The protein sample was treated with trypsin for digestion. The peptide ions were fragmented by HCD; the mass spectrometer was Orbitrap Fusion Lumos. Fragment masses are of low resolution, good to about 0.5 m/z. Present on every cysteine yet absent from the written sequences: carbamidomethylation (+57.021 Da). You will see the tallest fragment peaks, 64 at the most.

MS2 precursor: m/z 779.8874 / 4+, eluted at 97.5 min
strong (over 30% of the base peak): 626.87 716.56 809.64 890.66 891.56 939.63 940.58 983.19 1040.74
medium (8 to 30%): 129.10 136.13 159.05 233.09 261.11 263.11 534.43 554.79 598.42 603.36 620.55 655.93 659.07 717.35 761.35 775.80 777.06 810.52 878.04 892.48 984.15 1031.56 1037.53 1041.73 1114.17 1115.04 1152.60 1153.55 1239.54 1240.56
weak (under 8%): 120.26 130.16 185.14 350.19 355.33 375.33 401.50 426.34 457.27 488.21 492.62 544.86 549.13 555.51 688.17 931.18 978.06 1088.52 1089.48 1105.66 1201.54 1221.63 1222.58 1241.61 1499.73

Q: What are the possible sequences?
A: KILAGDYEFDSPYWDDISQAAKDLVTR
Est. probability: 99%

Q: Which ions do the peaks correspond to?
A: 120.26 is imm(F), 136.13 is imm(Y), 159.05 is imm(W), 355.33 is b3, 375.33 is y3, 426.34 is b4, 488.21 is y4, 544.86 is y10++, 598.42 is b6, 603.36 is y5, 620.55 is b11++, 626.87 is y16+++, 655.93 is y17+++, 659.07 is y12++, 716.56 is y13++, 761.35 is b7, 775.80 is parent-H2O++++, 809.64 is y14++, 890.66 is b8 or y15++, 939.63 is y16++, 983.19 is y17++, 1031.56 is y18-H2O++, 1037.53 is b9, 1040.74 is y18++, 1088.52 is y10, 1152.60 is b10, 1153.55 is b10 13C, 1201.54 is y11, 1221.63 is b11-H2O, 1239.54 is b11, 1240.56 is b11 13C, 1499.73 is b13